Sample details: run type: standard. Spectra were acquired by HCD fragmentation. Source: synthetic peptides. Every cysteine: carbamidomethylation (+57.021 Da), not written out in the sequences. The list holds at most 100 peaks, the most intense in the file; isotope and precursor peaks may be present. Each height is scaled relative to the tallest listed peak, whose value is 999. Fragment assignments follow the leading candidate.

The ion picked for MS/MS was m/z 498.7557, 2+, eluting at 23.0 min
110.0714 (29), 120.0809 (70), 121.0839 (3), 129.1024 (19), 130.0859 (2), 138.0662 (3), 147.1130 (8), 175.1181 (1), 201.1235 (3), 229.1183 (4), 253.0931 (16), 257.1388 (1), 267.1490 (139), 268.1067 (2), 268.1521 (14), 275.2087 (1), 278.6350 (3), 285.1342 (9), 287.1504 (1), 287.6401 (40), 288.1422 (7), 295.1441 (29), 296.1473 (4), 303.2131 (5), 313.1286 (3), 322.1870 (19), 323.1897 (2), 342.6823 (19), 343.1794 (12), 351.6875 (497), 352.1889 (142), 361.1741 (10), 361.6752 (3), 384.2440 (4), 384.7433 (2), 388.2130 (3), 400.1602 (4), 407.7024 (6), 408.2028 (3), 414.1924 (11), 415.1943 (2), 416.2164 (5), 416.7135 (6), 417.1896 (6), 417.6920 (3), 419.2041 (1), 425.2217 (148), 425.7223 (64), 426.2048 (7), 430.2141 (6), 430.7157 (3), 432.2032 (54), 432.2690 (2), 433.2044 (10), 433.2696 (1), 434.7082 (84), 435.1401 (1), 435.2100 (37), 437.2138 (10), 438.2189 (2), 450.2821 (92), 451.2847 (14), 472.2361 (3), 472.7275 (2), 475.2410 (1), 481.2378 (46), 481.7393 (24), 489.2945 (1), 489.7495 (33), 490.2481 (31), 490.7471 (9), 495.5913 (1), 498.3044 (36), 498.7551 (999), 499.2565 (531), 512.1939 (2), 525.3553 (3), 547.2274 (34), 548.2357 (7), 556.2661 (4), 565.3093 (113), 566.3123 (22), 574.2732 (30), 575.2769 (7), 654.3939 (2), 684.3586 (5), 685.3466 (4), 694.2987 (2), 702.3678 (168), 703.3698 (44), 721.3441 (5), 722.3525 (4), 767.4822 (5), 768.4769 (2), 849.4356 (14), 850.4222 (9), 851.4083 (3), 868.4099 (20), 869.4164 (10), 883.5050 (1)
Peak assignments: {"110.0714": "immonium H", "120.0809": "immonium F", "121.0839": "immonium F 13C", "129.1024": "y1-H2O", "130.0859": "y1-NH3", "147.1130": "y1", "253.0931": "int HD", "257.1388": "int FH-CO", "267.1490": "a2", "268.1521": "a2 13C", "285.1342": "int FH", "295.1441": "b2", "296.1473": "b2 13C", "303.2131": "y2", "342.6823": "y5-H2O 2+", "351.6875": "y5 2+", "352.1889": "y5 2+ 13C", "400.1602": "int FHD", "414.1924": "b3-H2O", "415.1943": "b3-H2O 13C", "416.2164": "y6-H2O 2+", "417.1896": "b6-NH3 2+", "417.6920": "b6-NH3 2+ 13C", "419.2041": "int DFR", "425.2217": "y6 2+", "425.7223": "y6 2+ 13C", "432.2032": "b3", "432.2690": "y3-H2O", "433.2044": "b3 13C", "433.2696": "y3-H2O 13C", "450.2821": "y3", "451.2847": "y3 13C", "489.7495": "precursor-H2O 2+", "490.2481": "precursor-H2O 2+ 13C", "490.7471": "precursor-H2O 2+ 13C2", "498.7551": "precursor 2+", "499.2565": "precursor 2+ 13C", "547.2274": "b4", "548.2357": "b4 13C", "556.2661": "int HDFR", "565.3093": "y4", "566.3123": "y4 13C", "684.3586": "y5-H2O", "685.3466": "y5-NH3", "694.2987": "b5", "702.3678": "y5", "703.3698": "y5 13C", "849.4356": "y6"}
Sequence: FFHDFRK - 0.99
Observed mass: 995.497 Da
Residues whose order the peaks leave open: none